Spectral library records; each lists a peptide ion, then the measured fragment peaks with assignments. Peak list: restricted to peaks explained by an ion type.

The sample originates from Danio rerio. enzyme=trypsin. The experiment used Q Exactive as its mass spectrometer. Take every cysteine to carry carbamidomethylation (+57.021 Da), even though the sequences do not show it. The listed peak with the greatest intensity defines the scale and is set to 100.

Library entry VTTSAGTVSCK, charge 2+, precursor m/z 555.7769
m/z 84.0813, intensità 28 [imm K-NH3]
m/z 129.1022, intensità 44 [y1-H2O+]
m/z 130.0859, intensità 25 [y1-NH3+]
m/z 147.1128, intensità 28 [y1+]
m/z 173.1285, intensità 100 [a2+]
m/z 183.1129, intensità 31 [b2-H2O+]
m/z 201.1229, intensità 64 [b2+]
m/z 284.1598, intensità 12 [b3-H2O+]
m/z 307.1419, intensità 30 [y2+]
m/z 394.1765, intensità 40 [y3+]
m/z 493.2417, intensità 9 [y4+]
m/z 651.3099, intensità 52 [y6+]
m/z 722.3498, intensità 42 [y7+]
m/z 809.3777, intensità 41 [y8+]
m/z 910.4249, intensità 64 [y9+]
m/z 1011.4738, intensità 10 [y10+]
Confidence in the match: 99%

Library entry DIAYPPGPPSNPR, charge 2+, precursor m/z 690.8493
m/z 136.0756, intensità 73 [imm Y]
m/z 175.1189, intensità 35 [y1+]
m/z 201.1229, intensità 60 [a2+]
m/z 229.1180, intensità 100 [b2+]
m/z 252.1341, intensità 7 [int. PPG]
m/z 300.1550, intensità 79 [b3+]
m/z 459.7431, intensità 28 [y9++]
m/z 570.2938, intensità 9 [y5+]
m/z 667.3469, intensità 9 [y6+]
m/z 724.3715, intensità 21 [y7+]
m/z 821.4285, intensità 39 [y8+]
m/z 918.4772, intensità 84 [y9+]
Confidence in the match: 99%

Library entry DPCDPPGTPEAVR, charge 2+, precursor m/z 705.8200
m/z 102.0555, intensità 2 [imm E]
m/z 133.0429, intensità 36 [imm C(cam)]
m/z 155.0816, intensità 3 [int. PG]
m/z 175.1186, intensità 12 [y1+]
m/z 185.0917, intensità 39 [a2+]
m/z 195.0750, intensità 2 [b2-H2O+]
m/z 199.1081, intensità 1 [int. TP]
m/z 213.0866, intensità 20 [b2+]
m/z 227.1022, intensità 2 [int. PE]
m/z 230.0947, intensità 2 [int. PC-CO]
m/z 248.0690, intensità 2 [int. CD-CO]
m/z 258.0895, intensità 7 [int. PC]
m/z 274.1898, intensità 1 [y2+]
m/z 276.0641, intensità 9 [int. CD]
m/z 298.1390, intensità 1 [int. PEA]
m/z 345.2207, intensità 6 [y3+]
m/z 353.1797, intensità 3 [int. PPGT]
m/z 355.1053, intensità 7 [b3-H2O+]
m/z 373.1172, intensità 37 [b3+]
m/z 413.7247, intensità 2 [y8++]
m/z 462.2498, intensità 11 [y9++]
m/z 470.1323, intensità 5 [b4-H2O+]
m/z 488.1435, intensità 26 [b4+]
m/z 553.2642, intensità 1 [int. PGTPEA]
m/z 554.2919, intensità 2 [y5-NH3+]
m/z 571.3199, intensità 18 [y5+]
m/z 585.1964, intensità 4 [b5+]
m/z 672.3669, intensità 3 [y6+]
m/z 729.3887, intensità 10 [y7+]
m/z 826.4412, intensità 34 [y8+]
m/z 905.4810, intensità 6 [y9-H2O+]
m/z 906.4717, intensità 5 [y9-NH3+]
m/z 923.4930, intensità 100 [y9+]
m/z 1038.5173, intensità 2 [y10+]
Confidence in the match: 99%

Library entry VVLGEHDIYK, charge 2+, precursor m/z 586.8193
m/z 84.0449, intensità 3 [imm E-H2O]
m/z 84.0813, intensità 11 [imm K-NH3]
m/z 86.0968, intensità 34 [imm L/I]
m/z 102.0555, intensità 3 [imm E]
m/z 110.0717, intensità 10 [imm H]
m/z 129.1022, intensità 12 [y1-H2O+]
m/z 130.0860, intensità 10 [y1-NH3+]
m/z 136.0754, intensità 13 [imm Y]
m/z 147.1126, intensità 15 [y1+]
m/z 171.1488, intensità 100 [a2+]
m/z 185.1644, intensità 9 [int. VL-CO]
m/z 199.1438, intensità 50 [b2+]
m/z 201.1230, intensità 1 [int. DI-CO]
m/z 213.1597, intensità 3 [int. VL]
m/z 229.1179, intensità 3 [int. DI]
m/z 253.0920, intensità 9 [int. HD]
m/z 300.1552, intensità 1 [int. LGE]
m/z 310.1757, intensità 6 [y2+]
m/z 312.2283, intensità 1 [b3+]
m/z 324.1288, intensità 3 [int. GEH]
m/z 366.1766, intensità 5 [int. HDI]
m/z 382.1332, intensità 2 [int. EHD]
m/z 423.2595, intensità 3 [y3+]
m/z 431.2084, intensità 5 [y7++]
m/z 437.2140, intensità 3 [int. LGEH]
m/z 439.1563, intensità 13 [int. GEHD]
m/z 487.7498, intensità 6 [y8++]
m/z 529.2407, intensità 1 [int. HDIY]
m/z 537.2843, intensità 3 [y9++]
m/z 538.2884, intensità 6 [y4+]
m/z 675.3462, intensità 7 [y5+]
m/z 750.3742, intensità 5 [b7+]
m/z 804.3843, intensità 4 [y6+]
m/z 861.4080, intensità 23 [y7+]
m/z 956.4839, intensità 1 [y8-H2O+]
m/z 974.4912, intensità 27 [y8+]
m/z 1073.5688, intensità 1 [y9+]
Confidence in the match: 99%